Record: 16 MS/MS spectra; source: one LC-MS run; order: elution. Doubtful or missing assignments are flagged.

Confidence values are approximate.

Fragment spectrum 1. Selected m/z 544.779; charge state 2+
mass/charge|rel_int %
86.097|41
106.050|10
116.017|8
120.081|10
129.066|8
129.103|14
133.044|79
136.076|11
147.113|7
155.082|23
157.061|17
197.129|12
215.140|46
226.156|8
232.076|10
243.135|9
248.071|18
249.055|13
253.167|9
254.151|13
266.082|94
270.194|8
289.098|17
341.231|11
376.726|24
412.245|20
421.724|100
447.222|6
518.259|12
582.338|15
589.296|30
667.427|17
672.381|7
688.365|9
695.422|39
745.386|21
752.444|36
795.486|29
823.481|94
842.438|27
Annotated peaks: y1 +S 106.050, y2 +C[+57.0215] 266.082, b2 +LR 270.194, b3 +A 341.231, b6 +PGS 582.338, b7 +I 695.422, b8 +G 752.444, b8++ 376.726, b9 +A 823.481, b9++ 412.245, y2-H2O 248.071, b2-NH3 253.167, a7 667.427, a9 795.486, int. GA 129.066, int. PG 155.082, int. AC[+57.0215] 232.076, int. GAC[+57.0215] 289.098, Imm-L/I 86.097, Imm-C(cam) 133.044
Leading candidate: LRAPGSIGAC[+57.0215]S [secure, 99%]

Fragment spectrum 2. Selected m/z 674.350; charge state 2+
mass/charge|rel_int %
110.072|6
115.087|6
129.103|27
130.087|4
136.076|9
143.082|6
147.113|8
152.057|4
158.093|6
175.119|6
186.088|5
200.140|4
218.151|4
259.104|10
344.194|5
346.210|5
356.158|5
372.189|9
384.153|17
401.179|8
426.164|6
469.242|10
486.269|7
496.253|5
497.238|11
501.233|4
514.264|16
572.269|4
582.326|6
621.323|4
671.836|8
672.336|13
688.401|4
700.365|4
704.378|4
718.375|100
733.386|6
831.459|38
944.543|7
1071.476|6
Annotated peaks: y1 +K 147.113, y1-H2O 129.103, y1-NH3 130.087, a3 200.140
Leading candidate: AGVTKEDINAAMK [uncertain, 55%]

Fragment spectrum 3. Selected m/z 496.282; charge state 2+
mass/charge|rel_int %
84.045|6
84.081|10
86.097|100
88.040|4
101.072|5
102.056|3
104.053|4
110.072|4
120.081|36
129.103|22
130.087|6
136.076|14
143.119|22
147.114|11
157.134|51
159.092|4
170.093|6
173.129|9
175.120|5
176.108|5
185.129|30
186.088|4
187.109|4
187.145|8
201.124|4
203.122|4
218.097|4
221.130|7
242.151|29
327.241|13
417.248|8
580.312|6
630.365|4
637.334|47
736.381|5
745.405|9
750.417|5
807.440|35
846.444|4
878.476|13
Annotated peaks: y1 +K 147.114, y4 +GNV 417.248, y5 +Y 580.312, y6 +G 637.334, y7 +I 750.417, y8 +G 807.440, y9 +A 878.476, b2 +LA 185.129, b3 +G 242.151, y1-H2O 129.103, y1-NH3 130.087, a2 157.134, Imm-K-NH3 84.081, Imm-L/I 86.097, Imm-Y 136.076
Leading candidate: LAGIGYGNVK [secure, 99%]

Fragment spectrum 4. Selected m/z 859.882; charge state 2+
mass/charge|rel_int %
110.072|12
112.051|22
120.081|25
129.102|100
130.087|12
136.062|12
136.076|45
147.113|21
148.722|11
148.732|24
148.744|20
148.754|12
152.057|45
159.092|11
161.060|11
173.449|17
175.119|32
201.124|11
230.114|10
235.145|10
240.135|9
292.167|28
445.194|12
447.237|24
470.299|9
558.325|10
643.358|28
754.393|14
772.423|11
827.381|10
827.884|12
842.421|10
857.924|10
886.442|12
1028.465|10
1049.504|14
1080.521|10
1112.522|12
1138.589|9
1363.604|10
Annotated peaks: y1 +K 147.113, y4 +GGW 447.237, y6 +PV 643.358, y8 +DQ 886.442, y9 +Y 1049.504, b2 +YK 292.167, y1-H2O 129.102, y1-NH3 130.087, y7-NH3 754.393, prec-CH4SO++ 827.381, Imm-Y 136.076, Imm-W 159.092, prec-CH4SO++ 13C 827.884
Leading candidate: YKM[+15.9949]DDYDQPVGGWK with an M+1 precursor [probable, 90%]

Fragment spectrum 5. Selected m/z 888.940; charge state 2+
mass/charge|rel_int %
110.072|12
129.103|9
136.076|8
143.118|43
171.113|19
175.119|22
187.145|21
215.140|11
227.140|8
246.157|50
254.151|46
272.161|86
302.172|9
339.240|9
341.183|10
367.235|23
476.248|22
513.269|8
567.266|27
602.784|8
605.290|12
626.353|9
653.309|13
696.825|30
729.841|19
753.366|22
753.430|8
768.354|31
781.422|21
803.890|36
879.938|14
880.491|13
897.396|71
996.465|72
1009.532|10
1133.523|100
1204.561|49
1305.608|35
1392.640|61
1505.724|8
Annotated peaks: -
Leading candidate: unknown

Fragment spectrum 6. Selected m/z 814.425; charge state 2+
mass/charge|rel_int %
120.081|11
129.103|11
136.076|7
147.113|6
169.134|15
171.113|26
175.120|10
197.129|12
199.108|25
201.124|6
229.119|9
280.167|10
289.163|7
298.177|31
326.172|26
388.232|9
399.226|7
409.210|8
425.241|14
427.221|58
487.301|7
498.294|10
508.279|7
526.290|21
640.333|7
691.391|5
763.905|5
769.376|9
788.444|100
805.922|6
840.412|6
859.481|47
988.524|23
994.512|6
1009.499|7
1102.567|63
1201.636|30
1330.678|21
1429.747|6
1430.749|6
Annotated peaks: y1 +R 175.120, y2 +N 289.163, y3 +V 388.232, y4 +V 487.301, y6 +GF 691.391, y7 +P 788.444, y8 +A 859.481, y9 +E 988.524, y10 +N 1102.567, y11 +V 1201.636, y12 +E 1330.678, y13 +V 1429.747, y14++ +P 763.905, b2 +TP 199.108, b3 +V 298.177, b4 +E 427.221, b5 +V 526.290, b6 +N 640.333, b7 +E 769.376, b8 +A 840.412, b3-H2O 280.167, b4-H2O 409.210, b5-H2O 508.279, a2 171.113, a4 399.226, a5 498.294, prec-NH3++ 805.922, int. PV-CO 169.134, int. PV 197.129, int. VE-CO 201.124, int. VE 229.119, int. PVE 326.172, int. PVEV 425.241, Imm-F 120.081, y13 13C 1430.749
Leading candidate: TPVEVNEAPGFVVNR [favoured, 75%]

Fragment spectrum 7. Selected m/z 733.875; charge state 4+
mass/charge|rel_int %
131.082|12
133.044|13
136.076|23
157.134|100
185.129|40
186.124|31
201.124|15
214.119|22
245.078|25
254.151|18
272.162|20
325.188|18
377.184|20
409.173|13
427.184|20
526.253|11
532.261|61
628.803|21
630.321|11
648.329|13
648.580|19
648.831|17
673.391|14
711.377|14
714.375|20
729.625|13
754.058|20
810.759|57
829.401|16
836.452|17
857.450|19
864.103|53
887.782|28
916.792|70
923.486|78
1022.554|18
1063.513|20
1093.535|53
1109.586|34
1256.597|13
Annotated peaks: y6 714.375, y7 +N[+0.9840] 829.401, y9 +PH 1063.513, y9++ 532.261, y11++ +PV 630.321, y20+++ 754.058, y22+++ +GL 810.759, y23+++ +C[+57.0215] 864.103, y24+++ +A 887.782, y25+++ +S 916.792, b2 +AL 185.129, b3 +S 272.162, b3-H2O 254.151, b4-H2O 325.188, a2 157.134, prec-NH3++++ 729.625, int. LS 201.124, Imm-C(cam) 133.044
Leading candidate: ALSAC[+57.0215]GLEVTSIRDVTPVPHN[+0.9840]GC[+57.0215]RPPK [probable, 90%]

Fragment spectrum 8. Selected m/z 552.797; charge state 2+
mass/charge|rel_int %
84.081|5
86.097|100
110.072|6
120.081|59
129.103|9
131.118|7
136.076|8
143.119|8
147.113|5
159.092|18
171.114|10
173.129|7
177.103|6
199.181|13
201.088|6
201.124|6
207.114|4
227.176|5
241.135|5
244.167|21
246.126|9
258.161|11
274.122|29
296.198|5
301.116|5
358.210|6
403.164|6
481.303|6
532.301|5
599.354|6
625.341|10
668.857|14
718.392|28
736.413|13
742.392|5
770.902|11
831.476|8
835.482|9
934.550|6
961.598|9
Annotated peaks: y6 718.392, y7 +I 831.476, b2 +LC[+57.0215] 274.122, a2 246.126, Imm-L/I 86.097, Imm-F 120.081
Leading candidate: LC[+57.0215]IPDRIFA [outside chance, 30%]

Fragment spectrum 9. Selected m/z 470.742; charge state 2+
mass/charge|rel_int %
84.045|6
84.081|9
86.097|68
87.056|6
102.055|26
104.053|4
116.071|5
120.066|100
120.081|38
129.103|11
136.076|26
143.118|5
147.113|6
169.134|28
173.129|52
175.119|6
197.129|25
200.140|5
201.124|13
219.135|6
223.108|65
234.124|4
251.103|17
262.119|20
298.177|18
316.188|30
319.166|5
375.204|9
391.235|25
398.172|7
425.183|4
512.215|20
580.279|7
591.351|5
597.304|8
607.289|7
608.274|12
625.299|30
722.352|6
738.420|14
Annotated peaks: y1 +T 120.066, y2 +V 219.135, y3 +P 316.188, b2 +SY 251.103, b3 +F 398.172, b4 +N 512.215, b5 +L 625.299, b6 +P 722.352, y1-H2O 102.055, y2-H2O 201.124, y3-H2O 298.177, b5-H2O 607.289, b5-NH3 608.274, a2 223.108, a5 597.304, int. PV-CO 169.134, int. PV 197.129, int. FN-CO 234.124, int. FN 262.119, int. FNL 375.204, int. YFN 425.183, Imm-L/I 86.097, Imm-N 87.056, Imm-F 120.081, Imm-Y 136.076
Leading candidate: SYFNLPVT [secure, 99%]

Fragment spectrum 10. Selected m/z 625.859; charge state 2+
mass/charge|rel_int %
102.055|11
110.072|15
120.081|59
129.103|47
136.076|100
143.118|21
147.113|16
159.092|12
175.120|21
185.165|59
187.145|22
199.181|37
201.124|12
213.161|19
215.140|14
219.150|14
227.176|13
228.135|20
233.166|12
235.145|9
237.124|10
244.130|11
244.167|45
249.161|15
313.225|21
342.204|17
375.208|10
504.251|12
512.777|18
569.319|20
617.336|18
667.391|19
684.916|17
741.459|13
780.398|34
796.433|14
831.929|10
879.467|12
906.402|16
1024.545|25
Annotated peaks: -
Leading candidate: no peptide assigned

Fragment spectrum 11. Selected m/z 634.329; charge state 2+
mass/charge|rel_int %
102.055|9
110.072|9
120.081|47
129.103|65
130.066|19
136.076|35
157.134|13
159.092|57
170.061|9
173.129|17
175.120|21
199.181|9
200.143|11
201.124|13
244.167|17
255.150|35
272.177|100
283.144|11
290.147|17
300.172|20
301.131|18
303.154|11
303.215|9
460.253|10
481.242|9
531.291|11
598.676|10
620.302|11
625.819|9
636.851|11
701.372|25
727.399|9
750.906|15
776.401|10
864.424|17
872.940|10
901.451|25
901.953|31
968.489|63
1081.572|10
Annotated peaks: y9 968.489, y10 +L 1081.572, b2 +WL 300.172, y1-H2O 102.055, a2 272.177, prec-NH3++ 625.819, Imm-F 120.081, Imm-W 159.092
Leading candidate: WLGGMLTNFKT [uncertain, 60%]

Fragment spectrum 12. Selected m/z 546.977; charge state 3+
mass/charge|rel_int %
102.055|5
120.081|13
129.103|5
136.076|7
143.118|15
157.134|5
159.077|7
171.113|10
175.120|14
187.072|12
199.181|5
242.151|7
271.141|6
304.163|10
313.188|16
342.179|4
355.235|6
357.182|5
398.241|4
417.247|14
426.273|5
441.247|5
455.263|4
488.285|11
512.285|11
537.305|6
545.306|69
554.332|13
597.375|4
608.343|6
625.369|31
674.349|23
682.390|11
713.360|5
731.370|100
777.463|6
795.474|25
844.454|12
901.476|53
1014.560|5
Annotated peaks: y1 +R 175.120, y2 +E 304.163, y3 +L 417.247, y4 +A 488.285, y5 +G 545.306, y6 +E 674.349, y7 +G 731.370, y8 +I 844.454, y9 +G 901.476, y10 +L 1014.560, b2 +IG 171.113, b4 +IA 355.235, b5 +A 426.273, b6 +Q 554.332, b7 +A 625.369, b9 +LG 795.474, y7-H2O 713.360, y7-H2O++ 357.182, b6-NH3 537.305, b7-NH3 608.343, b9-H2O 777.463, a2 143.118, a7 597.375, int. GE-CO 159.077, int. GE 187.072, int. GIA 242.151, int. AAQ 271.141, int. QAL 313.188, int. AAQA 342.179, Imm-E 102.055
Leading candidate: IGIAAQALGIGEGALER [favoured, 75%]

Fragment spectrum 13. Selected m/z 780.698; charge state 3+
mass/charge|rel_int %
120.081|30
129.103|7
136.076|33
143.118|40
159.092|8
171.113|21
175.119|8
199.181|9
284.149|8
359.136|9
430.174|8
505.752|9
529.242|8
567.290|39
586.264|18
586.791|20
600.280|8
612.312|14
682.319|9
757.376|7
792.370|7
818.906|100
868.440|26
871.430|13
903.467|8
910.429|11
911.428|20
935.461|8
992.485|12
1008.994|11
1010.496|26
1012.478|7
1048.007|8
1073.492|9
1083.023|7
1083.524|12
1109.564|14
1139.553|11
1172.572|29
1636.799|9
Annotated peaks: y5 567.290, y5++ 284.149, y6 +D 682.319, y8 +DI 910.429, y9 +Y 1073.492, y1-H2O 129.103, Imm-F 120.081, Imm-Y 136.076
Leading candidate: FGIGPAIEN[+0.9840]GFYYDIDPGEHK [uncertain, 50%]

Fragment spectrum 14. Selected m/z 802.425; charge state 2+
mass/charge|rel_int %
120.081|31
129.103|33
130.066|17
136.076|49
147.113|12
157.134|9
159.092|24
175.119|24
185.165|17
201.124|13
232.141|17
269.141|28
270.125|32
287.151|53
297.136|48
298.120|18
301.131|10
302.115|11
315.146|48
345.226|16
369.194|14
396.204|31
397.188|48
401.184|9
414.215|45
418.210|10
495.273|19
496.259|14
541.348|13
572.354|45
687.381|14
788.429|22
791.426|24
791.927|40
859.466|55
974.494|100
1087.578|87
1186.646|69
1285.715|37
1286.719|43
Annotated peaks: y1 +R 175.119, y2 +G 232.141, y3 +L 345.226, y5 +QV 572.354, y6 +D 687.381, y7 +T 788.429, y8 +A 859.466, y9 +D 974.494, y10 +I 1087.578, y11 +V 1186.646, y12 +V 1285.715, b2-H2O 298.120, b3-H2O 397.188, b4-H2O 496.259, Imm-W 159.092, y12 13C 1286.719
Leading candidate: EWVVIDATDQVLGR with an M+3 precursor [secure, 99%]

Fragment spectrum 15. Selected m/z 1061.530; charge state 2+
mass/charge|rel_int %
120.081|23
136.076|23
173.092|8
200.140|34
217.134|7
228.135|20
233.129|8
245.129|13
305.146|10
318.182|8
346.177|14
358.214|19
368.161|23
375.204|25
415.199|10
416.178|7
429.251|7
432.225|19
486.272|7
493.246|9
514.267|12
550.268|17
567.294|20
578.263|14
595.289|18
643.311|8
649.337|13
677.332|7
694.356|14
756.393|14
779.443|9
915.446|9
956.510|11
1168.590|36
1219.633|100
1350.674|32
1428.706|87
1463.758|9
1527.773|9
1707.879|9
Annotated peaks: -
Leading candidate: unknown

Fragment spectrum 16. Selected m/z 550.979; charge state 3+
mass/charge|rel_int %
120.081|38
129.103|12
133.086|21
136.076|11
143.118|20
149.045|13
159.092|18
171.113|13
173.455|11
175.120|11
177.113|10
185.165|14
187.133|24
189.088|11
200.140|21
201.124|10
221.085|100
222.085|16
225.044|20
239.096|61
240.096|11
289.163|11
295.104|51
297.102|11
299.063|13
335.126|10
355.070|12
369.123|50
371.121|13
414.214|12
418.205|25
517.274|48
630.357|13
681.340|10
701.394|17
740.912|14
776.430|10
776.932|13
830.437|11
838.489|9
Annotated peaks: y1 +R 175.120, y6 838.489, y12++ 740.912, y13++ +A 776.430, b2 +VA 171.113, a2 143.118, Imm-F 120.081, y13++ 13C 776.932
Leading candidate: VADAITEIFNLFK[+14.0157]R [outside chance, 20%]; or VAD[+14.0157]AITEIFNLFKR [outside chance, 10%]; or VADAITE[+14.0157]IFNLFKR [outside chance, 5%]

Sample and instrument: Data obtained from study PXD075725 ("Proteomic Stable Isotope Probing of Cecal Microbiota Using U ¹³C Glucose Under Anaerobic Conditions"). Proteins extracted from anaerobic cultures, FASP trypsin digestion (30 kDa filters), desalted; 1 µg peptides on XSelect CSH C18 nanoLC, 90 min gradient, Orbitrap Fusion DDA, HCD MS2 at 30,000 resolution, 5 m/z isolation window. Peptides were generated by digestion with trypsin. Note that the data were acquired on Orbitrap Fusion Lumos with HCD fragmentation.